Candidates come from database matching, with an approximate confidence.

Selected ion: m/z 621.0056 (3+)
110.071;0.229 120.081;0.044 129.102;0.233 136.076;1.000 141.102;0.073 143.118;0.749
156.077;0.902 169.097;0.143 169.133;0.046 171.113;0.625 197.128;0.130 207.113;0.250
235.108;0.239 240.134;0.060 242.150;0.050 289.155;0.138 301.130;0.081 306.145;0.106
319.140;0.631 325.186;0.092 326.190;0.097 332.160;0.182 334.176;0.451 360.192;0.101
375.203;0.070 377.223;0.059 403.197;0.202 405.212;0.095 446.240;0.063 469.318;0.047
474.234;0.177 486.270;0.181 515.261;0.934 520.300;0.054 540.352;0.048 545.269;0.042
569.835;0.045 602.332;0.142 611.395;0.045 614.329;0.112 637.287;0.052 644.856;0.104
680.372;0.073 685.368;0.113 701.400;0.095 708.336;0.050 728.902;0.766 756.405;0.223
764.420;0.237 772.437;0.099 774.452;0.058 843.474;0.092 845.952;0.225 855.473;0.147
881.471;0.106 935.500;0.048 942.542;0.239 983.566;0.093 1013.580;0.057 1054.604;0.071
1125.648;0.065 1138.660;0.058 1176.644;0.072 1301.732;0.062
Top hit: VAYAPAYAAKVAAVPVYH (0.99)
Modifications: none
Elemental formula: C90H133N21O22
Precursor error: +0.8 ppm
Share of listed intensity explained: 82%
Bonds covered: 16 of 17
Taxon: Diaphorina citri
Observed mass: 1859.995 Da
Stretches of unproven order: P15-V16
Fragment annotation:
110.071;0.229(immonium H) 120.081;0.044(unassigned) 129.102;0.233(unassigned) 136.076;1.000(immonium Y) 141.102;0.073(int AP-CO) 143.118;0.749(a2)
156.077;0.902(y1) 169.097;0.143(int AP) 169.133;0.046(int VP-CO) 171.113;0.625(b2) 197.128;0.130(int VP) 207.113;0.250(int AY-CO)
235.108;0.239(int AY) 240.134;0.060(int APA) 242.150;0.050(int VAA) 289.155;0.138(unassigned) 301.130;0.081(y2-H2O) 306.145;0.106(int AYA)
319.140;0.631(y2) 325.186;0.092(unassigned) 326.190;0.097(unassigned) 332.160;0.182(int YAP) 334.176;0.451(b3) 360.192;0.101(int PVY)
375.203;0.070(unassigned) 377.223;0.059(unassigned) 403.197;0.202(int AYAP) 405.212;0.095(b4) 446.240;0.063(unassigned) 469.318;0.047(unassigned)
474.234;0.177(int PAYAA) 486.270;0.181(unassigned) 515.261;0.934(y4) 520.300;0.054(unassigned) 540.352;0.048(unassigned) 545.269;0.042(unassigned)
569.835;0.045(unassigned) 602.332;0.142(int PAYAAK) 611.395;0.045(unassigned) 614.329;0.112(y5) 637.287;0.052(unassigned) 644.856;0.104(y12 2+)
680.372;0.073(y13 2+) 685.368;0.113(y6) 701.400;0.095(unassigned) 708.336;0.050(unassigned) 728.902;0.766(y14 2+) 756.405;0.223(y7)
764.420;0.237(y15 2+) 772.437;0.099(unassigned) 774.452;0.058(unassigned) 843.474;0.092(unassigned) 845.952;0.225(y16 2+) 855.473;0.147(y8)
881.471;0.106(y17 2+) 935.500;0.048(unassigned) 942.542;0.239(unassigned) 983.566;0.093(y9) 1013.580;0.057(unassigned) 1054.604;0.071(y10)
1125.648;0.065(y11) 1138.660;0.058(unassigned) 1176.644;0.072(b12) 1301.732;0.062(unassigned)

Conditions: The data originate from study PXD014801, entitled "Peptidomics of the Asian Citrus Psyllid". Sample: Diaphorina citri. Protease digestion: not performed. Spectrometer: Orbitrap Fusion Lumos.